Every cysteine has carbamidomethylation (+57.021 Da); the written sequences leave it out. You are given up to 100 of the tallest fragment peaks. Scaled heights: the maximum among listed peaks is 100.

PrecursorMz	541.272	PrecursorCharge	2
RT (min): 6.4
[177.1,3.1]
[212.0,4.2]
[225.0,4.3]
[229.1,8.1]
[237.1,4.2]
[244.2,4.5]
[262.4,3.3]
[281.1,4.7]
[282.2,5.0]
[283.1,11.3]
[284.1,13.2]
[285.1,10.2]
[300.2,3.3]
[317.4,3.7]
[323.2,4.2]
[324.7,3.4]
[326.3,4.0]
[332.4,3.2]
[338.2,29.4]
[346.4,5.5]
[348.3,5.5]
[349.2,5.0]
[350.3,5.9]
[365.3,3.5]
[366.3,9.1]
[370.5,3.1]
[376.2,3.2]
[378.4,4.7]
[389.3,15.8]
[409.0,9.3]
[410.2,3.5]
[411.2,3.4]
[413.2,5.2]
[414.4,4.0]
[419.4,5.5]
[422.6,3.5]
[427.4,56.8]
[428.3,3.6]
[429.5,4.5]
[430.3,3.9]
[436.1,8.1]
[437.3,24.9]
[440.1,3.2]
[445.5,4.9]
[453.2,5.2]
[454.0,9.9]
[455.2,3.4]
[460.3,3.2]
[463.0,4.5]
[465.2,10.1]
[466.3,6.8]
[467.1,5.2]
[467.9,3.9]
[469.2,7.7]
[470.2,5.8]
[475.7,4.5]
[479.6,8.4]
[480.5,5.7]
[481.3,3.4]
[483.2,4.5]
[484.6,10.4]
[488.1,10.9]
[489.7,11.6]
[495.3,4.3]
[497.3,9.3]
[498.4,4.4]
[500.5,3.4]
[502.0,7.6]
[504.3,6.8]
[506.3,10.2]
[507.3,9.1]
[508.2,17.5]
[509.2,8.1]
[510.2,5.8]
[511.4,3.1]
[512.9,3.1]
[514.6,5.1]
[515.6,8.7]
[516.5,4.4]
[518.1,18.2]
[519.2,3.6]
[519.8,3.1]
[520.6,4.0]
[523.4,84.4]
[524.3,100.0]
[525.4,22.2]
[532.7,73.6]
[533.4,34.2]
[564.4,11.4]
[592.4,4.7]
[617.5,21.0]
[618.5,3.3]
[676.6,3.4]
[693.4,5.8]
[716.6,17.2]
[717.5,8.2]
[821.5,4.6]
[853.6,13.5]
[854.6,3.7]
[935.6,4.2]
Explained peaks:
b2	229.1
y3	332.4
a3	338.2
b3-H2O	348.3
b3	366.3
y4	389.3
y8²⁺	427.4
a4	437.3
b4	465.2
y9²⁺	484.6
y5	518.1
y5 isotope	519.2
prec-H2O²⁺	532.7
b5	564.4
y6	617.5
y6 isotope	618.5
b6	693.4
y7	716.6
y7 isotope	717.5
b8	821.5
y8	853.6
y8 isotope	854.6
b9	935.6
Proposed peptide: NNHVVEGANK, 99%
Calculated mass: 1080.5312 Da
Matched intensity: 36%
Cleavages seen: 9 of 9
Taxon: Bacillus subtilis

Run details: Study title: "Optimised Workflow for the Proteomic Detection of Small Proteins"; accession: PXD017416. The biological material was derived from Bacillus subtilis subsp. subtilis str. 168. Recorded for this sample: strain: 168 trp+; material: cells (intracellular proteins); extract: Arg-C digest; method: LTQ Orbitrap Elite, CID. These are CID spectra. Fragment tolerance: 0.5 m/z.